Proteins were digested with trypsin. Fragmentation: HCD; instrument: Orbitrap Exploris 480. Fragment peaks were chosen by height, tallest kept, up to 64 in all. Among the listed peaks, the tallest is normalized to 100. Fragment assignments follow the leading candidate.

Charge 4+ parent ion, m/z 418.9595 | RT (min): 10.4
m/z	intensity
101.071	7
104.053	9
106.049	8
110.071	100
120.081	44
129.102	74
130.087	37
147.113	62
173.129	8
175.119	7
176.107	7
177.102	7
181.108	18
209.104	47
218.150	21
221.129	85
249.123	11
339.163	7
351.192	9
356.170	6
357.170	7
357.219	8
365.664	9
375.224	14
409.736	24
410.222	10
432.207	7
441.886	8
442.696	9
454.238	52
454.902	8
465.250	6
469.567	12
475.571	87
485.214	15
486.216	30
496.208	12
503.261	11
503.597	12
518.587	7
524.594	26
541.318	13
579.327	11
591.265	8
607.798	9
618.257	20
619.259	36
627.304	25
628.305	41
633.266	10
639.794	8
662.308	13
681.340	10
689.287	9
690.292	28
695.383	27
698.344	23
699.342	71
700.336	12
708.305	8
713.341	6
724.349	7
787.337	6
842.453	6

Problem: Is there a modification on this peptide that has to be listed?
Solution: Yes, the peptide has oxidation on M13.

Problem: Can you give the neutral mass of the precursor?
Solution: By the relation M = (m/z − 1.00728) × 4, M is 1671.809 Da.

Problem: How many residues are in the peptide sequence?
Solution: Residues: 15.

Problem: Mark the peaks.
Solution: imm(M) (104.053); imm(H) (110.071); imm(F) (120.081); y1-H2O (129.102); y1-NH3 (130.087); y1 (147.113); a2 (221.129); b2 (249.123); y6(2+) (365.664); y4-CH4SO (432.207); y12(3+) (441.886); y8(2+) (442.696); y13(3+) (475.571); y9(2+) (486.216); y4 (496.208); y14(3+) (524.594); y5 (633.266); y7 (787.337)

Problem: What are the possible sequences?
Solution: TFTVRPSPGPHSM[Oxidation]DK, probability 0.99